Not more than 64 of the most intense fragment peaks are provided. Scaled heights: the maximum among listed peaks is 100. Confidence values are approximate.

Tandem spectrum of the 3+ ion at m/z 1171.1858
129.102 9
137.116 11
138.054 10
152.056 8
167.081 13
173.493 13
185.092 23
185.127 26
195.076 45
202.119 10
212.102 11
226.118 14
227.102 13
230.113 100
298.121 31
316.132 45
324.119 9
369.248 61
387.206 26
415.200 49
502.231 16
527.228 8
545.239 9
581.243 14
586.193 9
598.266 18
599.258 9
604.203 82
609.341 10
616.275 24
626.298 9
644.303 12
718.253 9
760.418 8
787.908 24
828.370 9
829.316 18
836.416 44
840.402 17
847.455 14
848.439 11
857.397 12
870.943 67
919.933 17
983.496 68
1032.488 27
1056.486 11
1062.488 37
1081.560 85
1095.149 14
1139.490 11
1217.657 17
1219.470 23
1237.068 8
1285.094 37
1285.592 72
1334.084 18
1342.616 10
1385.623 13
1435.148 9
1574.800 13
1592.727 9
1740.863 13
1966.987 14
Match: TQPSMVSNPGSC[Carbamidomethyl]SDPQPS[Phospho]PEMK[Label:13C(6)15N(2)]PHSYLDAIR[Label:13C(6)15N(4)]
Posterior probability: 99%
PTMs: carbamidomethylation on C12, phosphorylation on S18, a heavy SILAC label on K22 and a heavy SILAC label on R31; Calculated monoisotopic mass: 3510.5374 Da; Species: Homo sapiens; Neutral mass: 3510.536 Da; Order not fixed by the main ion series: T1-Q2, P3-M5, S7-N8, P9-D14, P15-Q16, P17-S18, P19-M21, P23-H24, Y26-D28, A29-I30
Peak identities: 185.127 -> y1 +R[Label:13C(6)15N(4)]; 369.248 -> y3 +AI; 760.418 -> y6 +YLD; 847.455 -> y7 +S; 1081.560 -> y9 +PH; 609.341 -> y10++ +K[Label:13C(6)15N(2)]; 1574.800 -> y13 +PEM; 787.908 -> y13++; 919.933 -> y15++ +PS[Phospho]; 1032.488 -> y17++ +PQ; 1334.084 -> y23++; 230.113 -> b2 +TQ; 545.239 -> b5 +PSM; 644.303 -> b6 +V; 1740.863 -> y15-H3PO4; 870.943 -> y15-H3PO4++; 983.496 -> y17-H3PO4++; 1285.094 -> y23-H3PO4++; 1385.623 -> y25-H3PO4++; 1592.727 -> y29-H3PO4++; 212.102 -> b2-H2O; 527.228 -> b5-H2O; 626.298 -> b6-H2O; 202.119 -> a2; 167.081 -> internal PS-H2O; 185.092 -> internal PS; 226.118 -> internal QP; 227.102 -> internal PE; 298.121 -> internal PSM-H2O; 316.132 -> internal PSM; 415.200 -> internal PSMV; 502.231 -> internal PSMVS; 604.203 -> internal PGSC[Carbamidomethyl]SD; 616.275 -> internal PSMVSN; 1285.592 -> y23-H3PO4++ iso1

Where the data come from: The sample was obtained from Homo sapiens. Measurements were performed with Orbitrap Fusion as the instrument.